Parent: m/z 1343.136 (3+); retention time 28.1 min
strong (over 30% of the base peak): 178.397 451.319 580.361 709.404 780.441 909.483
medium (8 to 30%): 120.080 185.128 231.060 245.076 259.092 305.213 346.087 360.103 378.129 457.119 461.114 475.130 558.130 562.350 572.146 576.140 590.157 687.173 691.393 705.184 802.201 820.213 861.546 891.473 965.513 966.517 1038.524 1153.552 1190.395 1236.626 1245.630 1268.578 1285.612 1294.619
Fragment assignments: 451.319 y1+ +K(tmtpro), 580.361 y2+ +E, 709.404 y3+ +E, 780.441 y4+ +A, 909.483 y5+ +E, 1038.524 y6+ +E, 1153.552 y7+ +D, 1268.578 y8+ +D, 185.128 b2+ +LA, 1190.395 b11+, 562.350 y2-H2O+, 691.393 y3-H2O+, 891.473 y5-H2O+, 231.060 internal-DD, 245.076 internal-DE, 259.092 internal-EE, 346.087 internal-DDD, 360.103 internal-DED, 378.129 internal-DDF, 461.114 internal-DDDD, 475.130 internal-DEDD, 120.080 Imm-F, 305.213 tag ion
Top candidate: LAADEDDDDDDEEDDDEDDDDDDFDDEEAEEK(tmtpro)
Estimated confidence: 90%
Theoretical neutral mass: 4026.4022 Da; Share of listed intensity explained: 73%; Cleavages seen: 10 of 31; Neutral mass: 4026.386 Da

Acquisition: The sample under study is from Homo sapiens. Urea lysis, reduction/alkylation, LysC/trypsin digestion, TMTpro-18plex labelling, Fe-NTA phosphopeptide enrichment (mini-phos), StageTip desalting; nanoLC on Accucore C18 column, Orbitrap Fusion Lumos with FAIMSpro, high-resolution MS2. Recorded for this sample: extract: phosphopeptide enrichment (Fe-NTA). Cleavage enzyme: trypsin. MS2 spectra: HCD, acquired on Orbitrap Fusion Lumos.